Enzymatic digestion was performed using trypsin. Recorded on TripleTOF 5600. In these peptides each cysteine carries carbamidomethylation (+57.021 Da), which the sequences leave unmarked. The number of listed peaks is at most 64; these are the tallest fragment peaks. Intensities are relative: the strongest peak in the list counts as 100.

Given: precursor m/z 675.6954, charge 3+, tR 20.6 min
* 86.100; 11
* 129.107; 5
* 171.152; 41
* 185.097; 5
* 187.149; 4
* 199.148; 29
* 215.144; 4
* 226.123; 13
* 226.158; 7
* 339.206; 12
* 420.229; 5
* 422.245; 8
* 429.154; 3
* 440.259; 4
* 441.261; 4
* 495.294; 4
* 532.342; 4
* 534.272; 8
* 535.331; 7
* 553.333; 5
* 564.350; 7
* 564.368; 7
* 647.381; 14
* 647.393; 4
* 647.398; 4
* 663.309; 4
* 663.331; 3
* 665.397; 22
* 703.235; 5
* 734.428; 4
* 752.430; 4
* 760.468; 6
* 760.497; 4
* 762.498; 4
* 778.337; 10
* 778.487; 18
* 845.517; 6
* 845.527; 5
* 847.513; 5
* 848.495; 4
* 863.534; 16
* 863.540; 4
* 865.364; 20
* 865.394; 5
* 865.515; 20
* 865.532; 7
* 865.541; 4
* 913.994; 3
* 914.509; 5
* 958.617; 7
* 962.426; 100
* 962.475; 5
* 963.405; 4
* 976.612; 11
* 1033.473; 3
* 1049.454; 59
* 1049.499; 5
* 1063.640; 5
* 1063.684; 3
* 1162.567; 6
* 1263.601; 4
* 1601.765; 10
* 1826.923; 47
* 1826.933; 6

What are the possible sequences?
VVPKPQLTISPSDENCIK
Assignment confidence: 99%
Close rivals: -

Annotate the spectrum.
a2	171.152
y3	420.229
y4	534.272
int. PQLTI	553.333
int. PKPQL	564.350
y5	663.309
int. PKPQLT	665.397
int. PSDENC	703.235
b7	762.498
y6	778.337
b8-H2O	845.527
b8	863.534
y7	865.364
b9-H2O	958.617
y8	962.426
b9	976.612
y9	1049.454
b10	1063.640
y11	1263.601
y14	1601.765
y16	1826.933

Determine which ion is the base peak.
The peak at m/z 962.426 comes from y8, that is, the last 8 residues (PSDENCIK), charge 1+.